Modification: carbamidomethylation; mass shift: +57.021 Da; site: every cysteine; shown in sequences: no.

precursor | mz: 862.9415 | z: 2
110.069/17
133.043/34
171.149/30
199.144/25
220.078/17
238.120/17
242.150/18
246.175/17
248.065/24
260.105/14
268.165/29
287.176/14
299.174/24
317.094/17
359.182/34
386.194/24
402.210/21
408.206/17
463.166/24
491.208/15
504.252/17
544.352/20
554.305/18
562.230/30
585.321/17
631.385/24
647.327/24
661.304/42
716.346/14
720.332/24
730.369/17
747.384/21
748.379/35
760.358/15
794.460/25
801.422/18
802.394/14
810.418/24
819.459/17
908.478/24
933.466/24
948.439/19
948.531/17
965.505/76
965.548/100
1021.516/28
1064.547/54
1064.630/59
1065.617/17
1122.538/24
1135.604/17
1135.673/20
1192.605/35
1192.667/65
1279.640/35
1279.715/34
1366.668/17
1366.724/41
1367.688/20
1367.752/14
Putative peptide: VVCSSGAVGNYSGGLAVK (high, 99%)
Modifications: only the fixed ones
Elemental formula: C73H121N21O25S
Error: +7.0 ppm
Matched intensity: 26%
Bond coverage: 9 of 17
Protein: Methylated-DNA--protein-cysteine methyltransferase (MGMT, P16455)
Residues: 148-165
Taxon: Homo sapiens
Order not shown by the fragments: S5-G6, N10-Y11, G13-K18
Annotated peaks:
965.505 → y10
661.304 → b7
1279.640 → y14
133.043 → imm C(cam)
359.182 → b3
171.149 → a2
199.144 → b2
299.174 → internal-GGLA
631.385 → y7
908.478 → y9
544.352 → y6
242.150 → internal-GLA
1135.604 → y12
760.358 → b8

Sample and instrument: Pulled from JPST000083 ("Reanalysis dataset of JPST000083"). Sample organism: Homo sapiens. The sample: strain: 414C2 induced pluripotent stem cell line; material: cells. enzyme=trypsin. Instrument for these spectra: TripleTOF 5600.